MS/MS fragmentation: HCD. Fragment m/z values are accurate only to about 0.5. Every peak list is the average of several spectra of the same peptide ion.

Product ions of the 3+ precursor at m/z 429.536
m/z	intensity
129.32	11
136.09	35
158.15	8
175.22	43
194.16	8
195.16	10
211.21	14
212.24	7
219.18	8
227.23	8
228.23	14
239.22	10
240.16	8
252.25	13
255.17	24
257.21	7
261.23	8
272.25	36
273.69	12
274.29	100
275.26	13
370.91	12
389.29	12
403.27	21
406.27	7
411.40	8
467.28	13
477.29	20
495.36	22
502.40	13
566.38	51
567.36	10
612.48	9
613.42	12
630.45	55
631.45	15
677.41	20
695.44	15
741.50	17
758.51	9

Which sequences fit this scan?
1. GAGHTAPEYMPR (99%)

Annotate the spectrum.
136.09,Imm-Y
158.15,a(3) or y(1)-NH3
175.22,y(1)
239.22,b(6)-H2O++
272.25,y(2)
403.27,y(3)
406.27,b(5)-H2O
477.29,b(6)-H2O
495.36,b(6)
566.38,y(4)
567.36,y(4) iso1
677.41,y(5)-H2O
695.44,y(5)

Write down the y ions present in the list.
y1, y2, y3, y4 and y5.